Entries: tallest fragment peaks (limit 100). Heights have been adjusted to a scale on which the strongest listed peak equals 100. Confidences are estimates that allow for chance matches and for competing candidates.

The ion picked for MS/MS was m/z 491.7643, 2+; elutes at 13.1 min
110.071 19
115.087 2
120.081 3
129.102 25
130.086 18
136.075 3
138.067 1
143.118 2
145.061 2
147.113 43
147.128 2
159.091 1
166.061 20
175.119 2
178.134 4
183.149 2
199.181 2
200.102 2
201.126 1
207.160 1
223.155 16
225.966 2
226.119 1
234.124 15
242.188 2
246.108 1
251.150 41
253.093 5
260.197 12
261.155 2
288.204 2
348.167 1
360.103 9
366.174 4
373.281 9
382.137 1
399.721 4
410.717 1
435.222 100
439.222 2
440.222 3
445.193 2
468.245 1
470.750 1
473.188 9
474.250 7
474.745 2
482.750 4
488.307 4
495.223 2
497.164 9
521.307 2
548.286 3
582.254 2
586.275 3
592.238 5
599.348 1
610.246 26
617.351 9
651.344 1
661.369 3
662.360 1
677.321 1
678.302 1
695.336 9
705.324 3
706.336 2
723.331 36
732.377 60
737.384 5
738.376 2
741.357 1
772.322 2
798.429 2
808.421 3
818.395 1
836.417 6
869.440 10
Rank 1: LHDEDLLK (high)
Mods: none
Calculated monoisotopic mass: 981.5131 Da
Mass error: +1.0 ppm
Share of listed intensity explained: 79%
Bonds covered: 7 of 7
Neutral mass: 981.514 Da
Marked peaks: 110.071: imm. H, 129.102: y1-H2O, 130.086: y1-NH3, 147.113: y1, 223.155: a2, 242.188: y2-H2O, 251.150: b2, 253.093: internal HD, 260.197: y2, 348.167: b3-H2O, 360.103: internal DED, 366.174: b3, 373.281: y3, 382.137: internal HDE, 435.222: y7²⁺, 473.188: internal DEDL, 488.307: y4, 495.223: b4, 497.164: internal HDED, 582.254: a5, 592.238: b5-H2O, 610.246: b5, 617.351: y5, 695.336: a6, 705.324: b6-H2O, 723.331: b6, 732.377: y6, 808.421: a7, 836.417: b7, 869.440: y7

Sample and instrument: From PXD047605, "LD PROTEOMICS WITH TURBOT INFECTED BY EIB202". Sample source (organism): Scophthalmus maximus. Experimental condition: material: liver lipid droplets; time: 48 hours post-injection; treatment: PBS injection (control). Peptides were generated by digestion with trypsin. Fragmentation: HCD; instrument: Q Exactive HF.